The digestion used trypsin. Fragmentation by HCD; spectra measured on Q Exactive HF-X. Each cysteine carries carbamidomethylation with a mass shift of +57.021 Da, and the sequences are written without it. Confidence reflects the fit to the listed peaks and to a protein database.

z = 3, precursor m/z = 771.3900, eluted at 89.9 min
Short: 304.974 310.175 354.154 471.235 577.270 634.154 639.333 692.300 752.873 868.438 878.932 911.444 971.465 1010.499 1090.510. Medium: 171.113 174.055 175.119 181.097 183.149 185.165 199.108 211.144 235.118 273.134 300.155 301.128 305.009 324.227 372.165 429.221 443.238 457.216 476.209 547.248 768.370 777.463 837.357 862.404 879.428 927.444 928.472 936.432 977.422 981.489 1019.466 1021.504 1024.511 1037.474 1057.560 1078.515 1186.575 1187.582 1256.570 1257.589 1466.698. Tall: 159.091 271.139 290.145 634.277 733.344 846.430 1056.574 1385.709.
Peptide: GVNWVSFHPTMPLLVSAADDR [secure]
Modifications: none
Calculated mass: 2311.1419 Da
Error: +2.7 ppm
Matched intensity: 73%
Bond coverage: 14 of 20
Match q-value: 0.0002
Observed mass: 2311.148 Da
Order not shown by the fragments: G1-V2, S6-H8, T10-M11, P12-L13, A18-D19
Interpreted peaks:
- imm W, 159.091
- y1, 175.119
- int PT-H2O, 181.097
- int PL-CO, 183.149
- int PT, 199.108
- int PL, 211.144
- int HP, 235.118
- b3, 271.139
- int NW-CO, 273.134
- y2, 290.145
- int NW, 301.128
- int PLL, 324.227
- int SFH-H2O, 354.154
- int SFH, 372.165
- a4, 429.221
- b4, 457.216
- int VSFH, 471.235
- y4, 476.209
- y5, 547.248
- y6, 634.277
- y7, 733.344
- y14-H2O++, 752.873
- y8, 846.430
- y16++, 878.932
- y16++ 13C, 879.428
- b8, 927.444
- y17++, 928.472
- y18++, 1021.504
- b9, 1024.511
- y10, 1056.574
- y19++, 1078.515
- b11, 1256.570
- y13, 1385.709
- b13, 1466.698
Further peaks fit a co-eluting peptide: LGEVVTTIPTIGFNVETVEYK [z=3] - b2 171.113, b3 300.155, y2 310.175, y5 639.333, y6 768.370, y8 981.489